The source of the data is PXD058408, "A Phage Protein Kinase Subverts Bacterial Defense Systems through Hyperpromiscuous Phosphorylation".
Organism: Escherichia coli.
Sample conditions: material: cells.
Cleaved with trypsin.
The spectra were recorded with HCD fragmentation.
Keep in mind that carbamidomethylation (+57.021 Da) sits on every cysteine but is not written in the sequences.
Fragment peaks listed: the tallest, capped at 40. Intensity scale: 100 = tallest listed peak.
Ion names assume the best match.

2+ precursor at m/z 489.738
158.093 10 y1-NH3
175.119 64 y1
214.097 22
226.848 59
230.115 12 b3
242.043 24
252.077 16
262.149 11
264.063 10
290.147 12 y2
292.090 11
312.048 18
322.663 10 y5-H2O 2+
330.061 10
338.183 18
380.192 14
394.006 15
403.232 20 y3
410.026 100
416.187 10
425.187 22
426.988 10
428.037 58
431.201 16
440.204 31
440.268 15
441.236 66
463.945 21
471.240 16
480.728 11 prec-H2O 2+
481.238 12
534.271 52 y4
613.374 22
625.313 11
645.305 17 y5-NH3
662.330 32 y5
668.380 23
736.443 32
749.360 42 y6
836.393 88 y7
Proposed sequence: AASSQMLDR
Certainty: 0.99
Modified residues: none
Calculated monoisotopic mass: 977.4600 Da
Backbone bonds with an ion: 7 of 8
From protein: Respiratory nitrate reductase 1 gamma chain (narI, P11350)
Location: 37-45
Organism: Escherichia coli
Residues whose order the peaks leave open: none